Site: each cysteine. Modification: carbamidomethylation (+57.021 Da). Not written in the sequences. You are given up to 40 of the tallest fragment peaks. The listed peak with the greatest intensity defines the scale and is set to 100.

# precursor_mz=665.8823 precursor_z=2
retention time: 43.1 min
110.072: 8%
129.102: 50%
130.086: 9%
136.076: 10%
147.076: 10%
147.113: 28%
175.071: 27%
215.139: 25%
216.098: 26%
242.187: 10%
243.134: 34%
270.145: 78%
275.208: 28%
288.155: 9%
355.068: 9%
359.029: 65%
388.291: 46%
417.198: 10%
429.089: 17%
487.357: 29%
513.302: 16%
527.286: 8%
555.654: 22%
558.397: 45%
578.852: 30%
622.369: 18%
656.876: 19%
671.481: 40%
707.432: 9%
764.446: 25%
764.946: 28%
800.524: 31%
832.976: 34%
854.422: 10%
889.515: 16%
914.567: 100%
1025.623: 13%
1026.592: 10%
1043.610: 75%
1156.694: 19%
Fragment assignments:
- 914.567: y8
- 270.145: b3-H2O
- 1043.610: y9
- 129.102: y1-H2O
- 388.291: y3
- 558.397: y5
- 671.481: y6
- 243.134: internal-LE
- 800.524: y7
- 578.852: y10^2+
- 487.357: y4
- 147.113: y1
- 275.208: y2
- 175.071: b2
- 215.139: internal-LE-CO
- 1156.694: y10
- 656.876: p-H2O^2+
- 622.369: y11^2+
- 513.302: y9-H2O^2+
- 1026.592: y9-NH3
- 242.187: internal-LK
- 417.198: b4
- 147.076: a2
- 130.086: y1-NH3
- 288.155: b3
Possible identities:
1. SSLENEIAVLKK: firm
Chemical formula: C58H103N15O20; Bonds covered: 11 of 11; Protein match: Calcium/calmodulin-dependent protein kinase type 1G (CAMK1G, Q96NX5); Protein positions: 63-74; Taxon: Homo sapiens; Precursor neutral mass: 1329.750 Da

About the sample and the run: The sample analysed here came from Homo sapiens. MS/MS fragmentation: HCD.